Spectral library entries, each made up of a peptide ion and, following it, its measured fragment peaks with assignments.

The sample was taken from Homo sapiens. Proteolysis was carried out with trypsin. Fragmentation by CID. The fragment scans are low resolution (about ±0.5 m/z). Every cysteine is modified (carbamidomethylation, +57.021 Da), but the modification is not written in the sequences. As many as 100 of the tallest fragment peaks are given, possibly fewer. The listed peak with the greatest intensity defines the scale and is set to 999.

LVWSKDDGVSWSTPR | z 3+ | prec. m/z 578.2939
185.20: 43 a2
213.17: 68 b2
259.13: 19
272.22: 18
274.17: 39
304.21: 53
305.25: 29
315.07: 18
323.76: 33
358.34: 48
367.18: 97 y6++
367.90: 55
373.26: 58 y3
389.32: 20
417.28: 48
418.28: 34
435.10: 35
435.87: 17
447.52: 17
455.79: 18
460.32: 200 y4
461.27: 52 y4 isotope
473.19: 28
485.57: 21
486.60: 70
487.51: 24
491.95: 29
501.03: 106 b9++
501.99: 23
503.31: 19
507.79: 45
508.67: 40
518.27: 35
519.20: 50
520.45: 94
521.53: 21
526.42: 700
530.17: 20
535.47: 40
542.23: 17
542.94: 65
543.64: 30
544.43: 83 b10++
545.38: 32
548.37: 22
550.60: 34
556.84: 17
557.96: 21
560.25: 105 y10++
561.17: 53
563.04: 126
564.22: 55
566.61: 383
567.83: 27
569.45: 116
572.39: 73
607.70: 92
608.50: 123
614.47: 17
623.40: 32
624.57: 24
628.52: 85 b11-H2O++ or y5-H2O
637.59: 80
644.40: 50
646.34: 84 y5
647.44: 31 y5 isotope
648.46: 19
658.21: 218
659.00: 496 y12-H2O++
660.09: 30
668.01: 75 y12++
672.04: 25
681.12: 60
695.68: 23
697.41: 23
715.20: 338
716.10: 144
722.63: 22
723.52: 27
728.68: 21
729.83: 21
731.48: 20
733.36: 117 y6
734.37: 55 y6 isotope
737.31: 134
738.23: 19
743.14: 29
752.15: 117 y13-H2O++
752.98: 26
761.12: 886 y13++
761.99: 164
763.12: 18
779.97: 32 b14++
789.03: 999
790.01: 84
810.71: 18
1000.57: 106 b9
1001.58: 66 b9 isotope
1087.54: 28 b10
1088.59: 19 b10 isotope
Estimated confidence: 99%

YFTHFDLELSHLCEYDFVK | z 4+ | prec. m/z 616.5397
239.16: 20
283.17: 151 a2
284.08: 40
311.18: 56 b2
393.26: 38 y3
397.37: 17
406.40: 56
440.50: 19
448.97: 85
453.99: 15
462.90: 25
464.46: 24
471.18: 26
501.33: 29
504.40: 19
508.32: 31 y4
509.45: 20
513.49: 36
518.44: 45
519.34: 14
527.43: 58
528.43: 19
531.34: 14
537.49: 33
549.37: 26 b4
551.99: 41
574.58: 14
576.43: 14
582.26: 17
584.54: 17
594.34: 16
599.20: 36
600.32: 16
602.33: 14
603.40: 19
604.44: 17
605.57: 55
606.46: 31
607.97: 141
633.35: 35
639.32: 33
648.26: 16
649.51: 163 y10++
650.48: 41
667.25: 15
671.32: 28 y5
685.07: 104 y16+++ or b16-H2O+++
686.67: 23
687.41: 28
696.16: 36
697.00: 22
701.25: 23
706.13: 436 y11++
707.01: 131
708.01: 19
712.52: 99 y17-H2O+++
713.12: 60
718.59: 999 y17+++
719.23: 663
720.68: 15
741.53: 17
743.45: 15
745.69: 28
761.70: 190
762.47: 60
767.87: 918
769.32: 16
770.68: 320 y12++
771.48: 92
781.06: 27
794.36: 17
795.38: 14
800.33: 30 y6
801.45: 17 y6 isotope
803.50: 18
811.31: 44 b6
812.36: 39
825.78: 45
827.09: 165 y13++
828.01: 65
832.31: 24
833.19: 21
884.70: 78
885.53: 41
888.09: 16
890.38: 17
896.74: 17
897.62: 48
924.43: 33 b7
925.42: 22 b7 isotope
954.51: 15
958.19: 102 y15++
959.07: 63
960.37: 45 y7
961.45: 19 y7 isotope
1036.54: 32
1053.48: 14
1054.51: 14
1073.52: 16
1109.74: 18
Estimated confidence: 99%

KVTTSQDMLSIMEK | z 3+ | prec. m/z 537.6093
228.25: 36 b2
268.15: 39
276.20: 44 y2
288.20: 54
289.19: 37
292.16: 115
304.30: 40
314.38: 97
329.25: 55 b3
360.87: 162 y6++
380.84: 143 b7++
400.06: 54
401.31: 34
407.19: 176 y3
408.39: 249
426.46: 112 y7++
428.24: 68
432.36: 277
437.52: 125
446.34: 339 b8++
447.28: 50
470.16: 34
471.07: 35
472.06: 41
475.74: 53
480.01: 49
480.98: 39
483.66: 437 y8++
484.91: 166
488.90: 148
491.54: 50
492.57: 38
493.74: 122 b9-H2O++
494.39: 181
499.32: 64 b5-H2O
500.47: 39
502.95: 830 b9++
503.83: 83
505.14: 56
507.55: 64
508.21: 35
511.82: 40
515.52: 79
516.40: 124
517.30: 105
518.07: 44
520.25: 419 y4
521.20: 123 y4 isotope
522.20: 43
523.13: 59
524.19: 57
526.02: 320
528.74: 210
529.41: 420
531.69: 143 p-H2O+++
589.34: 67 y5-H2O
594.07: 161
594.96: 44
602.99: 69
607.33: 999 y5
608.31: 314 y5 isotope
609.31: 58
616.04: 243
642.40: 52
644.50: 35
645.38: 82 b6
646.52: 103
647.42: 94
655.11: 51
659.51: 37
668.53: 122 b12++
676.33: 42
692.56: 100 y12++
702.39: 48 y6-H2O
714.47: 46
720.39: 683 y6
721.43: 257 y6 isotope
722.47: 47
724.06: 59
733.07: 192 b13++ or y13-H2O++
733.92: 46
760.40: 319 b7
761.41: 99 b7 isotope
763.35: 43
787.33: 38
790.43: 37
807.46: 52
832.61: 40
851.44: 72 y7
852.51: 40 y7 isotope
858.39: 35
859.40: 34
874.49: 34
876.40: 156
877.40: 76
891.45: 158 b8
892.40: 69 b8 isotope
900.45: 50
966.54: 85 y8
967.51: 55 y8 isotope
Estimated confidence: 99%

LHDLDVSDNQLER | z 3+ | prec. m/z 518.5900
175.11: 122 y1
232.24: 73
251.19: 36 b2
273.28: 27
281.16: 46
304.23: 312 y2
305.20: 27
312.86: 46
324.47: 26
330.30: 117 y5++
333.34: 91
347.23: 199 b6++
347.85: 40
355.15: 34
367.94: 37
376.84: 91
379.11: 82
381.76: 52
387.86: 196 y6++
390.87: 260 b7++
413.81: 39
417.27: 560 y3
418.27: 76 y3 isotope
422.20: 35
422.84: 168
431.40: 358 y7++
438.34: 26
439.34: 100 b8-H2O++
448.38: 255 b8++
463.79: 34
472.33: 34
475.40: 51
478.25: 169
479.24: 33
480.56: 44
483.29: 26
495.18: 27
496.16: 26
496.78: 43
497.83: 28
500.32: 35
501.28: 292
503.25: 67
504.29: 27
505.44: 210 b9++
507.11: 999
509.43: 139
510.27: 71
512.39: 24
513.07: 93
541.22: 69
545.34: 133 y4
546.37: 41 y4 isotope
551.64: 32
555.36: 46
559.26: 25
560.60: 228
561.42: 32
569.25: 457 b10++
569.88: 215
576.42: 33
594.32: 202 b5
595.30: 44 b5 isotope
603.37: 49
608.14: 33
612.03: 75
617.17: 150
617.90: 54
626.02: 335 b11++
641.02: 33
642.35: 49
643.65: 77
659.36: 241 y5
660.35: 62 y5 isotope
663.38: 28
664.31: 71
672.47: 44
673.41: 28
676.47: 45
681.65: 219
682.44: 58
690.54: 395 b12++
693.39: 431 b6
694.37: 103 b6 isotope
757.33: 102 y6-NH3
758.37: 29 y6-NH3 isotope
762.40: 35
774.38: 207 y6
775.37: 48 y6 isotope
778.36: 45
780.41: 169 b7
781.41: 43 b7 isotope
805.27: 52
821.45: 26
843.45: 28
844.40: 72
861.44: 99 y7
862.44: 29 y7 isotope
895.39: 103 b8
896.39: 32 b8 isotope
Estimated confidence: 99%